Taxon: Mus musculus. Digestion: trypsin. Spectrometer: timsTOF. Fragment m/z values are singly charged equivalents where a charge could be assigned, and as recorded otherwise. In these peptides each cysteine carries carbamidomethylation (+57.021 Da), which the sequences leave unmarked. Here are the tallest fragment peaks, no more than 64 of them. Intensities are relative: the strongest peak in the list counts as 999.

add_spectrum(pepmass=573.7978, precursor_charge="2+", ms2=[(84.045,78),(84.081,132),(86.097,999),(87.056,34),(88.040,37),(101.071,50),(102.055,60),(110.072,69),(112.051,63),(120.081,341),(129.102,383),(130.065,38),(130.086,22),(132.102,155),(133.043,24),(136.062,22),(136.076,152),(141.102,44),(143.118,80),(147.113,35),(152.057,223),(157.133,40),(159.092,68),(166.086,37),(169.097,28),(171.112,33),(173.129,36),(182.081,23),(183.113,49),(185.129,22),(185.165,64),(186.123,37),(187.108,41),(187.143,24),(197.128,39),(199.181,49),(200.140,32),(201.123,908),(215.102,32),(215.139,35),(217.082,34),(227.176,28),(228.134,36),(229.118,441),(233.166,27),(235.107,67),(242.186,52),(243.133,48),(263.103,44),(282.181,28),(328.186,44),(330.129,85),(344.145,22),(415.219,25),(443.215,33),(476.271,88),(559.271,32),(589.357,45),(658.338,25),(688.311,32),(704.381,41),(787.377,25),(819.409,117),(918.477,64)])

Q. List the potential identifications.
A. DLVDDLKSEL, probability 0.99

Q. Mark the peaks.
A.
132.102 → y1
476.271 → y4
589.357 → y5
704.381 → y6
819.409 → y7
918.477 → y8
229.118 → b2
328.186 → b3
443.215 → b4
243.133 → y2-H2O
88.040 → a1
201.123 → a2
415.219 → a4
187.108 → int. VD-CO
215.102 → int. VD
217.082 → int. SE
242.186 → int. LK
330.129 → int. VDD
344.145 → int. DDL
84.045 → Imm-E-H2O
84.081 → Imm-K-NH3
86.097 → Imm-L/I
102.055 → Imm-E

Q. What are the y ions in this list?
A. y1, y4, y5, y6, y7 and y8.

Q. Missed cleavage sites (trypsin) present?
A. Cleavage was missed after K7, for a total of 1.